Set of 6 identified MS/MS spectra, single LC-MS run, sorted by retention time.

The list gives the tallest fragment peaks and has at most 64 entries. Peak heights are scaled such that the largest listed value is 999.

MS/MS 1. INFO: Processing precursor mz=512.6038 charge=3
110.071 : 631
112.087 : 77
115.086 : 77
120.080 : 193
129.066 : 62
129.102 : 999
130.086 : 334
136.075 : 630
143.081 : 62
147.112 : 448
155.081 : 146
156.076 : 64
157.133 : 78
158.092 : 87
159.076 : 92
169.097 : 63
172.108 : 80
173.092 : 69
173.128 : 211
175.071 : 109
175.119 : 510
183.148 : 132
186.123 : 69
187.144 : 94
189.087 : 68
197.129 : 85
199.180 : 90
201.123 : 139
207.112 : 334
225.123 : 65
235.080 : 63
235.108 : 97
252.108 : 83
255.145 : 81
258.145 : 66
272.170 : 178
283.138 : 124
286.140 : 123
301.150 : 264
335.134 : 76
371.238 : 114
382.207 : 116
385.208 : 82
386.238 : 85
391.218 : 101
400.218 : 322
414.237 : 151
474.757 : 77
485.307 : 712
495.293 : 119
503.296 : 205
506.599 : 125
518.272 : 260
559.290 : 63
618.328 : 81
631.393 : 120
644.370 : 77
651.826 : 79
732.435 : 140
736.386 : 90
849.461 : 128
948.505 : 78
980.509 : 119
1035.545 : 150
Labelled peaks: 175.119 = y1, 301.150 = b3, 518.272 = y9(2+), 503.296 = y4, 1035.545 = y9, 732.435 = y6, 506.599 = precursor-H2O(3+), 283.138 = b3-H2O, 631.393 = y5, 371.238 = y3-H2O, 158.092 = y1-NH3, 618.328 = y11(2+), 172.108 = a2, 948.505 = y8, 112.087 = imm. R-NH3, 474.757 = y8(2+), 186.123 = y3-H2O(2+)
Likeliest peptide: QATSISSETKNTLR (0.99)
Molecular formula: C62H110N20O25 | Monoisotopic mass: 1534.7951 Da | Bonds covered: 7 of 13 | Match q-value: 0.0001 | Protein's organism: Homo sapiens

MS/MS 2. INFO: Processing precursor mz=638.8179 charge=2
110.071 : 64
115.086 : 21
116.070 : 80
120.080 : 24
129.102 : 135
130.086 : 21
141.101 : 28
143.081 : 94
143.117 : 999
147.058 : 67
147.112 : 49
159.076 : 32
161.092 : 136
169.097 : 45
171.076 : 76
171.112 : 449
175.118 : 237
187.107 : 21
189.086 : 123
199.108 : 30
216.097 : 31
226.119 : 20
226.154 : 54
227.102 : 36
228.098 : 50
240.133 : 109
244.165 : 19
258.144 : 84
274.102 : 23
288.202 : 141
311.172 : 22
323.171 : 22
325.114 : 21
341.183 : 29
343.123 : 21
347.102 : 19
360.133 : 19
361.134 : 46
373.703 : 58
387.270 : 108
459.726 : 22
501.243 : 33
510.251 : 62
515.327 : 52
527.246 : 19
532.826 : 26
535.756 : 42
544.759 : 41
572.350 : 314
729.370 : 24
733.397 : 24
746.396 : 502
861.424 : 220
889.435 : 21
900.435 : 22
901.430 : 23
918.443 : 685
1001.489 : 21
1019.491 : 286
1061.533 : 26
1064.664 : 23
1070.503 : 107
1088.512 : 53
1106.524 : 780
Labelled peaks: 143.117 = a2, 1106.524 = y10, 918.443 = y8, 746.396 = y6, 171.112 = b2, 572.350 = y5, 1019.491 = y9, 175.118 = y1, 861.424 = y7, 288.202 = y2, 161.092 = internal-ST-CO, 189.086 = internal-ST, 240.133 = b3-H2O, 387.270 = y3, 258.144 = b3, 171.076 = internal-ST-H2O, 510.251 = y9(2+), 373.703 = y6(2+), 1088.512 = y10-H2O, 515.327 = y4, 361.134 = internal-STGD, 169.097 = internal-VS-H2O, 544.759 = y10-H2O(2+), 501.243 = y9-H2O(2+), 159.076 = internal-TG, 341.183 = b4-H2O, 729.370 = y6-NH3, 274.102 = internal-TGD, 900.435 = y8-H2O, 459.726 = y8(2+), 1001.489 = y9-H2O, 187.107 = internal-VS, 360.133 = internal-C[+71.0371]GQ, 347.102 = internal-GDC[+71.0371]
Likeliest peptide: AVSTGDC[+71.0371]GQVLR (0.90)
Protein's organism: Homo sapiens

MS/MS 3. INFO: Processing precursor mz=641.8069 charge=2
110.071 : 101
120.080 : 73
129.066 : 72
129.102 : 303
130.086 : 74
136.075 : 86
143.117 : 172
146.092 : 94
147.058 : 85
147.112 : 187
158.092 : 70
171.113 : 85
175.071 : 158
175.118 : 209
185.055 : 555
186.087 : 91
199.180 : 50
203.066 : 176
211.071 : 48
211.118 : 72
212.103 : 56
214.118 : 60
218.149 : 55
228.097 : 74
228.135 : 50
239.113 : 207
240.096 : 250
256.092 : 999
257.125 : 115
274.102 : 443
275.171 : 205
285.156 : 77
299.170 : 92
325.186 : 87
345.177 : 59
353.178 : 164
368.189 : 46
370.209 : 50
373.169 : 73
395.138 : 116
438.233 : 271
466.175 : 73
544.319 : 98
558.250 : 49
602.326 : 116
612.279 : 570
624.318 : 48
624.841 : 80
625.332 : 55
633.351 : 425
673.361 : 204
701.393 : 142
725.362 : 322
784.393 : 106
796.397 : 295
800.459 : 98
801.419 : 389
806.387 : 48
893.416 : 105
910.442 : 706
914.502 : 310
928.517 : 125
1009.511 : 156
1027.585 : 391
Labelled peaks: 256.092 = b3-H2O, 910.442 = y8, 612.279 = y5, 185.055 = b2-H2O, 274.102 = b3, 725.362 = y6, 129.102 = y1-H2O, 796.397 = y7, 438.233 = y4, 275.171 = y3, 147.112 = y1, 203.066 = b2, 143.117 = internal-AV-CO, 175.071 = a2, 1009.511 = y9, 395.138 = internal-C[+71.0371]YG, 893.416 = y8-NH3, 299.170 = internal-NAI, 186.087 = internal-NA, 136.075 = imm. Y, 171.113 = internal-AV, 285.156 = internal-AVN, 130.086 = y1-NH3, 373.169 = b4, 466.175 = internal-C[+71.0371]YGA, 129.066 = internal-GA, 158.092 = internal-NA-CO, 214.118 = internal-VN, 345.177 = a4, 218.149 = y2, 558.250 = b6
Likeliest peptide: DSAVNAIC[+71.0371]YGAK (0.90)
Protein's organism: Homo sapiens

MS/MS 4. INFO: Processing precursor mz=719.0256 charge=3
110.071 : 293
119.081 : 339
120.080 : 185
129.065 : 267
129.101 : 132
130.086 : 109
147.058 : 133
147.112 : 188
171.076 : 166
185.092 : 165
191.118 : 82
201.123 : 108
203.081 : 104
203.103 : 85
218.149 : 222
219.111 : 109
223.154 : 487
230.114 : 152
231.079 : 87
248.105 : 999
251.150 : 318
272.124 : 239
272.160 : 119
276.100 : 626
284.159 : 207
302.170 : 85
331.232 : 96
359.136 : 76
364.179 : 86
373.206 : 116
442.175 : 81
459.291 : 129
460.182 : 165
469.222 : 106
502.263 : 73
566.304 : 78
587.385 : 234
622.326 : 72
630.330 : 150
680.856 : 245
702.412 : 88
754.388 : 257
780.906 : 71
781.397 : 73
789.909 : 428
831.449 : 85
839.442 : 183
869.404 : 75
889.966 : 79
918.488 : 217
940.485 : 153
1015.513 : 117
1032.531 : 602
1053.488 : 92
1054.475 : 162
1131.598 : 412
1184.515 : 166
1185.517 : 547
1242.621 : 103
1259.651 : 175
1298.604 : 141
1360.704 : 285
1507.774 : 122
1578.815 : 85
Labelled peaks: 248.105 = a2, 276.100 = b2, 1032.531 = y10, 789.909 = y15(2+), 1131.598 = y11, 1360.704 = y13, 129.065 = internal-GA, 754.388 = y14(2+), 680.856 = y13(2+), 587.385 = y6, 218.149 = y2, 918.488 = y9, 284.159 = internal-TTV-H2O, 147.112 = y1, 120.080 = imm. F, 839.442 = y16(2+), 1259.651 = y12, 460.182 = b4-H2O, 185.092 = internal-TT-H2O, 940.485 = y18(2+), 230.114 = internal-TQ, 630.330 = y12(2+), 129.101 = y1-H2O, 459.291 = y5, 1507.774 = y14, 272.160 = internal-TVA, 373.206 = internal-TTVA, 219.111 = internal-AF, 130.086 = y1-NH3, 201.123 = y2-NH3, 1242.621 = y12-NH3, 331.232 = y3, 702.412 = y7, 203.103 = internal-TT, 831.449 = y8, 1578.815 = y15, 302.170 = internal-TTV, 191.118 = internal-AF-CO, 889.966 = y17(2+), 566.304 = y11(2+), 359.136 = b3-H2O, 781.397 = y15-NH3(2+), 780.906 = y15-H2O(2+)
Likeliest peptide: TC[+71.0371]TTVAFTQVNSEDKGALAK (0.90)
Protein's organism: Homo sapiens

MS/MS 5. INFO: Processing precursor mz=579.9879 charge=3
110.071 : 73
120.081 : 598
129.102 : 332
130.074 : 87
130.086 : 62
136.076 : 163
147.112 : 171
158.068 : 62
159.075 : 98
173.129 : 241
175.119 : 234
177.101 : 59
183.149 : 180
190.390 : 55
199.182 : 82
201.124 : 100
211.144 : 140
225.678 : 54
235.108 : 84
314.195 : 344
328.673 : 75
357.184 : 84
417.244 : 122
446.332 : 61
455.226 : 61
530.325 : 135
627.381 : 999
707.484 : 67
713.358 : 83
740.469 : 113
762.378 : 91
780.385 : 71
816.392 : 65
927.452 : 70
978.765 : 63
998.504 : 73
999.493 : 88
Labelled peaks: 627.381 = y5, 120.081 = imm. F, 314.195 = y5(2+), 175.119 = y1, 183.149 = internal-IP-CO, 211.144 = internal-IP, 530.325 = y4, 417.244 = y3, 740.469 = y6, 159.075 = b2, 762.378 = b8-H2O, 235.108 = internal-FS, 998.504 = b10, 780.385 = b8, 927.452 = b9, 455.226 = b9-H2O(2+)
Likeliest peptide: TGTGKTFSFAIPLIER (0.99)
Molecular formula: C80H128N20O23 | Monoisotopic mass: 1736.9461 Da | Bonds covered: 8 of 15 | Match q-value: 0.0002 | Protein's organism: Homo sapiens

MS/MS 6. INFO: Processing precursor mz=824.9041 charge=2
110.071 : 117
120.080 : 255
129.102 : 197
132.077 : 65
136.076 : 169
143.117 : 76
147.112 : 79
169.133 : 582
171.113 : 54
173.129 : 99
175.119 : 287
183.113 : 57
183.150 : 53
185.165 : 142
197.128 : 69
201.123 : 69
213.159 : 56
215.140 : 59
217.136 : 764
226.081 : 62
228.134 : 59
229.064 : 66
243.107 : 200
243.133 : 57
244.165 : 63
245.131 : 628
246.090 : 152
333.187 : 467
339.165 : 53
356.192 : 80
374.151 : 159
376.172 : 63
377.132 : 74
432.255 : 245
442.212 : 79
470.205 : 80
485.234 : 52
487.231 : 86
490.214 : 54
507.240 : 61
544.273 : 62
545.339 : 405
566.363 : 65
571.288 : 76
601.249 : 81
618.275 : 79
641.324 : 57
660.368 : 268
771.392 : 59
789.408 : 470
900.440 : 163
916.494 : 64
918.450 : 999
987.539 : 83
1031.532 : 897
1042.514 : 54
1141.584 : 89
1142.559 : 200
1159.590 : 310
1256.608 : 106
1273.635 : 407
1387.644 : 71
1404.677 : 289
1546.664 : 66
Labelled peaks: 918.450 = y8, 1031.532 = y9, 217.136 = a2, 245.131 = b2, 789.408 = y7, 333.187 = y3, 1273.635 = y11, 545.339 = y5, 1159.590 = y10, 1404.677 = y12, 175.119 = y1, 660.368 = y6, 432.255 = y4, 1142.559 = y10-NH3, 243.107 = internal-NQ, 900.440 = y8-H2O, 374.151 = internal-MNQ, 246.090 = internal-MN, 185.165 = internal-LV-CO, 1256.608 = y11-NH3, 1141.584 = y10-H2O, 487.231 = internal-MNQL, 601.249 = b5-NH3, 356.192 = internal-NQL, 618.275 = b5, 377.132 = internal-MMN, 1387.644 = y12-NH3, 376.172 = b3, 215.140 = internal-LE-CO, 771.392 = y7-H2O, 243.133 = internal-LE, 213.159 = internal-LV, 490.214 = b4, 485.234 = internal-NQLE
Likeliest peptide: LMMNQLEEDLVSAR (0.99)
Molecular formula: C68H117N19O24S2 | Monoisotopic mass: 1647.7960 Da | Bonds covered: 11 of 13 | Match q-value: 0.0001 | Protein's organism: Homo sapiens

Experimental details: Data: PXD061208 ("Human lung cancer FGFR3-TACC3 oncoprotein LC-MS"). organism=Homo sapiens. Conditions of this sample: strain: A549; material: cell lysate immunoprecipitate; genotype: FGFR3 overexpression; extract: anti-FLAG immunoprecipitation. Proteins were digested with trypsin. Instrument used: Orbitrap Exploris 480. Fragmentation used: HCD.